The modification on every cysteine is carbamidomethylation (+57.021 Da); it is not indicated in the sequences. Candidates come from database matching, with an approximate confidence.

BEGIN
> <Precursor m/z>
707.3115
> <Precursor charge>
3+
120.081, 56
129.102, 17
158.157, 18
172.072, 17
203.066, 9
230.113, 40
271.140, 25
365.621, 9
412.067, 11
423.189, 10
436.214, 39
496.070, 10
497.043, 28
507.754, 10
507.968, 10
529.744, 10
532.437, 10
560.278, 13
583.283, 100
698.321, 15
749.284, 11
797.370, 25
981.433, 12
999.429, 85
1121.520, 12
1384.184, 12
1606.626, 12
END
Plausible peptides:
1. NGVGTSSSMGSGVSDDVFSSSR, probability 0.90
Mods: none
Calculated mass: 2118.9124 Da
Precursor error: +0.1 ppm
Share of listed intensity explained: 59%
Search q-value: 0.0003
From protein: Desmoplakin (DSP, P15924)
Order taken from the database: N1-G2, G4-V13, S14-D15, D16-V17, S19-R22
Peak identities: y4 (436.214), y5 (583.283), y7 (797.370), y9 (999.429), b2 (172.072), b3 (271.140), y9-H2O (981.433), SD internal (203.066), immonium F (120.081)

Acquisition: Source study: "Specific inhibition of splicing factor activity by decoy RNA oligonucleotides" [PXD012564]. The sample was prepared from Homo sapiens. The sample: strain: HEK293; material: nuclear extract; extract: biotinylated RNA oligonucleotide pull-down. The peptides result from digestion with trypsin. The mass spectrometer was Q Exactive. Fragment peaks have been charge-reduced to 1+ wherever their charge could be determined.